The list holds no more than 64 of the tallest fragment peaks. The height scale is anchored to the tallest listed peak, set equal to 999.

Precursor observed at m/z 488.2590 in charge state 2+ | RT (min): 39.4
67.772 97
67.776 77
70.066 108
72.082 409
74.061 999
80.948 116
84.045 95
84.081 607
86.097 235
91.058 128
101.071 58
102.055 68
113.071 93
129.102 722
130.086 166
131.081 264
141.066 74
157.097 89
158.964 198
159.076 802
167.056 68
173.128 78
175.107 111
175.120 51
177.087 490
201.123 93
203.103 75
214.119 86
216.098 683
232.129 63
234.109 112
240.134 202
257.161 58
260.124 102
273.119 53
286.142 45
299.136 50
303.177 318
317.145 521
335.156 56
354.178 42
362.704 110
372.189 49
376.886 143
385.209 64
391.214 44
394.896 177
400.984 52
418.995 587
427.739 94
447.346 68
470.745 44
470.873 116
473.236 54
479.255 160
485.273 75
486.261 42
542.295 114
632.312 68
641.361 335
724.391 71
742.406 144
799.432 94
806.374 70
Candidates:
  KQDLGVTGTG (confidence 0.99)
Formula: C40H70N12O16 | Calculated mass: 974.5033 Da | Mass error: +0.2 ppm | Matched intensity: 68% | Backbone bonds with an ion: 7 of 9 | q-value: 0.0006 | Taxon: Arabidopsis thaliana | Observed mass: 974.503 Da | Order not fixed by the main ion series: K1-Q2, T9-G10
Ions assigned:
y2 177.087
y3 234.109
y4 335.156
b2 257.161
b3 372.189
b4 485.273
b5 542.295
b6 641.361
b7 742.406
b8 799.432
y2-H2O 159.076
y3-H2O 216.098
y4-H2O 317.145
y6-H2O 473.236
b2-NH3 240.134
b3-H2O 354.178
b7-H2O 724.391
b7-H2O^2 362.704
b8-H2O^2 391.214
p-H2O^2 479.255
internal-GV-CO 129.102
internal-GV 157.097
internal-VT-CO 173.128
internal-VT 201.123
internal-TGT 260.124
internal-DLG 286.142
internal-DLGV 385.209
imm(V) 72.082
imm(T) 74.061
imm(Q-NH3) 84.045
imm(K-NH3) 84.081
imm(L/I) 86.097
imm(Q) 101.071

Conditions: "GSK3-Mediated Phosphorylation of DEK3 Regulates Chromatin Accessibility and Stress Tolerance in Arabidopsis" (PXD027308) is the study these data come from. The sample originates from Arabidopsis thaliana. Sample conditions: material: seedling nuclei; time: 10 days old; genotype: DEK3 T313D-GFP (phospho-mimic); treatment: GFP immunoprecipitation; extract: anti-GFP pull-down of cross-linked nuclear extract. Proteins were cut into peptides with trypsin. Instrument used: Q Exactive. Fragmentation used: HCD.